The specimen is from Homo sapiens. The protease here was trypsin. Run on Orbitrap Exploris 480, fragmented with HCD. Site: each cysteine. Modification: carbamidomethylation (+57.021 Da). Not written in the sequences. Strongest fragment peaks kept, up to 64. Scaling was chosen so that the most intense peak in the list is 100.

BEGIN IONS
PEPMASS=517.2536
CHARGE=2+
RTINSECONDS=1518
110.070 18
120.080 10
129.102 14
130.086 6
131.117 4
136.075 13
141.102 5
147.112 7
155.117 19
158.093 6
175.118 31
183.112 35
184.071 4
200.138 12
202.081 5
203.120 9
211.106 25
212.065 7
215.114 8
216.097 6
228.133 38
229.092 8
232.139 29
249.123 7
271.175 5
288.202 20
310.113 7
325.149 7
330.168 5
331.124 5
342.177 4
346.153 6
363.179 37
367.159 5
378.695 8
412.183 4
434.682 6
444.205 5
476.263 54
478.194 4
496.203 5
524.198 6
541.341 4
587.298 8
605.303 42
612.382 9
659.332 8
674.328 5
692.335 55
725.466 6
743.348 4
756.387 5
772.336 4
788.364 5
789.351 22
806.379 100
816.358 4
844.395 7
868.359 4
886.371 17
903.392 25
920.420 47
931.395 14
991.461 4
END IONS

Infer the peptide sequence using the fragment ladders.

The neutral mass is 1032.493 Da for the 2+ precursor at m/z 517.2536.

y ions in order from the C-terminus, measured from water plus a proton (19.018):
y1 175.118: +156.100 = R
y2 232.139: +57.021 = G
y3 363.179: +131.040 = M
y4 476.263: +113.084 = L/I
y5 605.303: +129.040 = E
y6 692.335: +87.032 = S
y7 806.379: +114.044 = N
y8 920.420: +114.041 = N
From the final y ion to the full peptide (MH+): 113.08 = L/I

Stepping through the b ions from the N-terminus, beginning from a proton (1.007):
b2 228.133: +227.126 = a gap, perhaps A + R, or L/I + N, or Q + V
b3 342.177: +114.044 = N

Matched to LNNSELMGR, 1032.502 Da calc. The masses do not tell L from I, so that choice is not read from the ladders.

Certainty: 0.99
Annotation: 158.093: y1-NH3 | 175.118: y1 | 184.071: int. NS-H2O | 200.138: a2 | 202.081: int. NS | 211.106: b2-NH3 | 215.114: y2-NH3 | 228.133: b2 | 229.092: int. NN | 232.139: y2 | 325.149: b3-NH3 | 331.124: int. NSE | 342.177: b3 | 346.153: y3-NH3 | 363.179: y3 | 412.183: b4-NH3 | 444.205: int. NSEL | 476.263: y4 | 587.298: y5-H2O | 605.303: y5 | 674.328: y6-H2O | 692.335: y6 | 788.364: y7-H2O | 789.351: y7-NH3 | 806.379: y7 | 903.392: y8-NH3 | 920.420: y8